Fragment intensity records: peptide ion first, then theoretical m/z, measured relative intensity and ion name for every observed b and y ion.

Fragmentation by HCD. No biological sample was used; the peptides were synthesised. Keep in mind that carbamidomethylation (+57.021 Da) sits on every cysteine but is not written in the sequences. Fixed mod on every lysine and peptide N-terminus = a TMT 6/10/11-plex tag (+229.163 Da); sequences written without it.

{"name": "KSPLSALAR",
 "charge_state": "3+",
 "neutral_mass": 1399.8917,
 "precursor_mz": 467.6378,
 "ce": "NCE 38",
 "mass": [175.119,521.837,486.318,337.734,442.802,294.218,517.309,578.379,727.446,814.478,613.897,430.277,246.156,630.393,359.240,386.260,587.428,1042.666,364.227,674.460,971.629],
 "i": [999,789,779,340,270,240,230,230,180,140,120,90,60,60,50,30,30,30,20,20,20],
 "label": ["y1","b6²⁺","b5²⁺","b2²⁺","b4²⁺","b1²⁺","y5","b7²⁺","y7","y8","b8²⁺","y4","y2","y6","y3","b3²⁺","b1","b6","y7²⁺","b2","b5"]}

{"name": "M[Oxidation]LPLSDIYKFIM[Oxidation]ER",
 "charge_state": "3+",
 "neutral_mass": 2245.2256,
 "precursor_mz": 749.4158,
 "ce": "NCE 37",
 "mass": [175.119,672.881,878.979,377.206,902.485,490.290,768.449,935.521,841.983,304.162,1015.570,711.349,898.525,616.339,730.394,451.197,773.910,830.453,1036.564,534.807,787.459,1068.607,564.281,1178.633,1756.951],
 "i": [999,960,711,519,519,500,288,250,211,192,192,115,115,96,96,77,77,77,77,58,58,58,38,38,19],
 "label": ["y1","y8²⁺","y12²⁺","b1","b6","b2","b9²⁺","y13²⁺","b10²⁺","y2","b7","y5","b11²⁺","y7²⁺","y9²⁺","y3","y10²⁺","y11²⁺","b13²⁺","y6²⁺","b5","y6","y4","b8","y12"]}

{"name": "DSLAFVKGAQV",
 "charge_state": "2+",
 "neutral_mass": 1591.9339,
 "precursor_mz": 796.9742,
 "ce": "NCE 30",
 "mass": [738.435,610.376,674.405,345.197,616.350,545.313,731.461,763.419,432.229,638.887,862.487,830.530,977.598,1048.635,1248.751,1161.719,246.145,624.879,1347.804],
 "i": [999,749,719,609,440,390,380,350,330,330,240,210,180,160,120,60,40,20,20],
 "label": ["b10²⁺","b7²⁺","b9²⁺","b1","b4","b3","y5","b5","b2","b8²⁺","b6","y6","y7","y8","y10","y9","y2","y10²⁺","b9"]}